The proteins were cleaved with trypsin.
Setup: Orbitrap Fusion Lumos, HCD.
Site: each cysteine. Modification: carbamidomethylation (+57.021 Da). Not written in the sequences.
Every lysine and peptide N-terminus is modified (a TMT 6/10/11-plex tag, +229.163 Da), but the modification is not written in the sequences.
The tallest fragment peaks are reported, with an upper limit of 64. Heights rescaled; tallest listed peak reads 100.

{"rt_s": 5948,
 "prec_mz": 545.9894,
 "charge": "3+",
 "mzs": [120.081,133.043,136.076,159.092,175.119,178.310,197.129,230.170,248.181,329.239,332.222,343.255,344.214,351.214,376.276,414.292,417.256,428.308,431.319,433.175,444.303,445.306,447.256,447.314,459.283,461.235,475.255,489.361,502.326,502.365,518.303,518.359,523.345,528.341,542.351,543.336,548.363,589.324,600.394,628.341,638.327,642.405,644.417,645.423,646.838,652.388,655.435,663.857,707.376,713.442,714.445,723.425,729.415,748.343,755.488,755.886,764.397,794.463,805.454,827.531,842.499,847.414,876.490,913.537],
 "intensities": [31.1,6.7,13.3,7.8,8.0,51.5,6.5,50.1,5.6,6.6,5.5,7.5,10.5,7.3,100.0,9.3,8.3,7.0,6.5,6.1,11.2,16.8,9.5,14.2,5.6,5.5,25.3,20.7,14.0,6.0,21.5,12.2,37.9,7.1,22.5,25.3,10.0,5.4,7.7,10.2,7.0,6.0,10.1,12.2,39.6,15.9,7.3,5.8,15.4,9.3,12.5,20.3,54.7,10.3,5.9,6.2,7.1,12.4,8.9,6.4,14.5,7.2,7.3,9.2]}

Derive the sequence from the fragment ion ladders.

The precursor at m/z 545.9894 with charge 3+ has a neutral mass of 1634.946 Da.

Take water plus a proton (19.018) as the start and read the y series from the C-terminus:
y1 376.276: +357.258 = K(+229.16)
y2 523.345: +147.069 = F
y3 652.388: +129.043 = E
y4 723.425: +71.037 = A
y5 794.463: +71.038 = A
Remainder from the last y ion to MH+: 841.49 = residues left unassigned

For the b series, read from the N-terminus and start from a proton (1.007):
b1 329.239: +328.232 = V with the terminal +229.16
b2 428.308: +99.069 = V
b3 543.336: +115.028 = D
b4 729.415: +186.079 = W
b5 842.499: +113.084 = L/I
b6 913.537: +71.038 = A

VVDWLAAEFK matches; calculated mass 1634.944 Da. Caveat: nothing in these steps tells L from I.

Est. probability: 99%
Peak labels: immonium F 120.081, immonium W 159.092, cleaved tag 230.170, b1 329.239, y1 376.276, b2 428.308, y2 523.345, b3 543.336, y3 652.388, y4 723.425, b4 729.415, y5 794.463, b5 842.499, b6 913.537